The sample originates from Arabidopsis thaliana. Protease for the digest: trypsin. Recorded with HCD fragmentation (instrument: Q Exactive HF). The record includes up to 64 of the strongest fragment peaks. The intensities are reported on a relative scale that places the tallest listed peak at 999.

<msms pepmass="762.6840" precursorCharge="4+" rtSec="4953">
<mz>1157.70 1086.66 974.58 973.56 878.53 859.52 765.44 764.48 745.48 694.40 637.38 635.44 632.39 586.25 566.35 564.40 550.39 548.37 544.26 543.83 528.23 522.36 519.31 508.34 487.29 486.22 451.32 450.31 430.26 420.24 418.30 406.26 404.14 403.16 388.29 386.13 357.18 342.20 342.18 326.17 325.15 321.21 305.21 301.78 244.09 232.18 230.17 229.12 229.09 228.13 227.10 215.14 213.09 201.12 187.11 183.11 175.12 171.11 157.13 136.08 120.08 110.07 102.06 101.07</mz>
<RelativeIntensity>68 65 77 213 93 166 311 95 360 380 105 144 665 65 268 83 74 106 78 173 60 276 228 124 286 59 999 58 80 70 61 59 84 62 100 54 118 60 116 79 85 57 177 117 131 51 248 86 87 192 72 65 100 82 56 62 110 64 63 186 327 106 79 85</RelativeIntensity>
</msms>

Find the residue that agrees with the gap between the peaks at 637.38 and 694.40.
Delta = 57.02; match: glycine (G) (residue mass 57.02).

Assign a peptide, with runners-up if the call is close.
  [TMTpro]-DVILNNLALSDVELQDLIAGADK[TMTpro]	very strong

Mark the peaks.
y1 451.32, b3 632.39, y4 694.40, b4 745.48, y5 765.44, y2 566.35, b2 519.31, b6 973.56, internal LN 228.13, intact tag 305.21, b5 859.52, internal QD 244.09, internal LQD 357.18, internal LNN 342.18, y3 637.38, y6 878.53, internal NN 229.09, internal VE 229.12, imm(Q) 101.07, internal LS 201.12, imm(E) 102.06, y7-17 974.58, b1 420.24, internal LS-18 183.11, internal VEL 342.20, internal ELQD 486.22

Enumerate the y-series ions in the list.
y1, y2, y3, y4, y5 and y6.

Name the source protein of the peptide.
Thylakoid lumenal 19 kDa protein, chloroplastic (At3g63540, P82658), residues 138 to 160 (other genes whose proteins hold it: 1).

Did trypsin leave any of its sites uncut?
None present.